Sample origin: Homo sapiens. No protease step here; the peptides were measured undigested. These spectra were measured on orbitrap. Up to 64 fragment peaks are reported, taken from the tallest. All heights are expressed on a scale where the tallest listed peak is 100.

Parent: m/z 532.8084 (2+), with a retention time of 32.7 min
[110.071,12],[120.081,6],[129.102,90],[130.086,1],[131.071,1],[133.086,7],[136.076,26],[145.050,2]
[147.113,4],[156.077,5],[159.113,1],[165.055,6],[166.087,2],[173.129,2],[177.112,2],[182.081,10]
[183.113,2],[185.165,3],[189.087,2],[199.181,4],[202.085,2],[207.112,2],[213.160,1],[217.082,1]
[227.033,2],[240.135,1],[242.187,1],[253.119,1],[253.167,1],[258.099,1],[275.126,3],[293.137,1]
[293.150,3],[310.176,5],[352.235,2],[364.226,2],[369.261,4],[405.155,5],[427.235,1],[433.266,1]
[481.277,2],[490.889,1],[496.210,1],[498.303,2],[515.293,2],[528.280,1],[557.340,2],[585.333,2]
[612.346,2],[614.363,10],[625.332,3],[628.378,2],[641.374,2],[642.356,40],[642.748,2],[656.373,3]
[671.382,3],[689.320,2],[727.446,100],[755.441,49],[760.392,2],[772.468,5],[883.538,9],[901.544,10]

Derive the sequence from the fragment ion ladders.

The precursor appears at m/z 532.8084 with charge 2+; its neutral mass is 1063.602 Da.

We read the b series from the N-terminus, starting from a proton (1.007):
b2 213.160: +212.153 = a gap that could be L/I + V
b3 369.261: +156.101 = R
b4 498.303: +129.042 = E
b5 585.333: +87.030 = S
b6 642.356: +57.023 = G
b7 755.441: +113.085 = L/I
b8 883.538: +128.097 = K
From the final b ion to the full peptide (MH+, water subtracted): 163.06 = Y

The steps fix (212.153 Da)RESGLKY, where a mass stands for residues that they leave open. Any L could be I.

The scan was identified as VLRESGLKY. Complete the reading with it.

- VL: calculated 212.152, observed 212.153
Peptide mass: 1063.603 Da (calculated).

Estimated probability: 99%
Peak assignments:
182.081  y1
310.176  y2
213.160  b2
369.261  b3
498.303  b4
585.333  b5
642.356  b6
755.441  b7
883.538  b8
293.150  y2-NH3
352.235  b3-NH3
481.277  b4-NH3
625.332  b6-NH3
433.266  b8-H2O++
185.165  a2
557.340  a5
614.363  a6
727.446  a7
136.076  imm(Y)